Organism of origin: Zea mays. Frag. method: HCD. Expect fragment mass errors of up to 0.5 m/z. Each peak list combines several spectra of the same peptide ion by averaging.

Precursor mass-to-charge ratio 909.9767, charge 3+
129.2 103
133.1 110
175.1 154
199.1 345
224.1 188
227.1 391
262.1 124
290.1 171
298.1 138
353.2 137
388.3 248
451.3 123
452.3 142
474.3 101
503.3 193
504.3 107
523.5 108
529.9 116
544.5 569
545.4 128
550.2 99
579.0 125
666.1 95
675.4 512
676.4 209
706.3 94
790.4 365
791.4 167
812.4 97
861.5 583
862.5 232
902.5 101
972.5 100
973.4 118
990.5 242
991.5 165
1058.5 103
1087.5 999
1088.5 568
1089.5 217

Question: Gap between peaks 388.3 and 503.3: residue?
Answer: Gap 115.0: aspartate (D), residue mass 115.0.

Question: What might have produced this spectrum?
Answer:
1) S[+79.9663]PGEVS[+79.9663]GPES[+79.9663]GQC[+57.0215]EPEADGDDNVR (confident, 99%)

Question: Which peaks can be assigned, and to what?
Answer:
ion	m/z
y10	1087.5
y8	861.5
y10(2+)	544.5
y10+i	1088.5
y6	675.4
y7	790.4
y3	388.3
y9	990.5
y8+i	862.5
y4	503.3
b3-H3PO4	224.1
y7+i	791.4
y9+i	991.5
y1	175.1
b5-H3PO4	452.3
b4-H3PO4	353.2
b4	451.3
y9-NH3	973.4
b2(2+)	133.1
b9-H3PO4	902.5
y9-H2O or a9	972.5
b5	550.2
b14-H2O(2+)	812.4

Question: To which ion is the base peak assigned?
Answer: The ion at m/z 1087.5 is y10, corresponding to the last 10 residues (PEADGDDNVR), charge 1+.

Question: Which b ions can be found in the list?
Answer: b2, b4 and b5.